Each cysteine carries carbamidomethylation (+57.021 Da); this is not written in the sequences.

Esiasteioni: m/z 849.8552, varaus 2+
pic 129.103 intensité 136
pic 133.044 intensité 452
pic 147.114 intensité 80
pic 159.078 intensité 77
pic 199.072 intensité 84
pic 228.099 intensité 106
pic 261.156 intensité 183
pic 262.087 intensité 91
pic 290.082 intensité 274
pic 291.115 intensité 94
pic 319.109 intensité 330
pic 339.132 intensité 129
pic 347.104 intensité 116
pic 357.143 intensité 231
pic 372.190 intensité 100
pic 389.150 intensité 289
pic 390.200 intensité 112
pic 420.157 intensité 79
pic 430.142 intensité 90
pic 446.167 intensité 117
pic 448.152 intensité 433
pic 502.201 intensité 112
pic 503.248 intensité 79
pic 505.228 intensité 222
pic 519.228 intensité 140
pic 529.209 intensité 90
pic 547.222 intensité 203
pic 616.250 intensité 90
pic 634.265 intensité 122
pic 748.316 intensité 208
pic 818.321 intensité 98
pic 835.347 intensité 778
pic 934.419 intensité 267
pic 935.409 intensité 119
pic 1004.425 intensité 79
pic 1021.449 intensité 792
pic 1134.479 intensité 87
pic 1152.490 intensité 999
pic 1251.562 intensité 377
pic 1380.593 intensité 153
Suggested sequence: TGCEVMSVSNEDENK (confident)
Molecular formula: C65H107N19O30S2
Calculated mass: 1697.6873 Da
Precursor error: +5.0 ppm
Explained intensity: 88%
Bonds covered: 13 of 14
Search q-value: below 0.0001
Measured neutral mass: 1697.696 Da
Stretches of unproven order: T1-G2
Assigned peaks:
147.114,y1
261.156,y2
390.200,y3
505.228,y4
634.265,y5
748.316,y6
835.347,y7
934.419,y8
1021.449,y9
1152.490,y10
1251.562,y11
1380.593,y12
159.078,b2
319.109,b3
448.152,b4
547.222,b5
129.103,y1-18
372.190,y3-18
818.321,y7-17
1004.425,y9-17
1134.479,y10-18
430.142,b4-18
529.209,b5-18
291.115,a3
420.157,a4
519.228,a5
262.087,CE-28 internal
290.082,CE internal
347.104,GCE internal
389.150,CEV internal
133.044,immonium C(cam)

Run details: Derived from Arabidopsis thaliana. Sample conditions: strain: Col-0; genotype: wild type; material: seedlings (cotyledons); treatment: lincomycin; time: 6 days after sowing; extract: soluble protein fraction. For digestion, trypsin was used. Spectra from Q Exactive.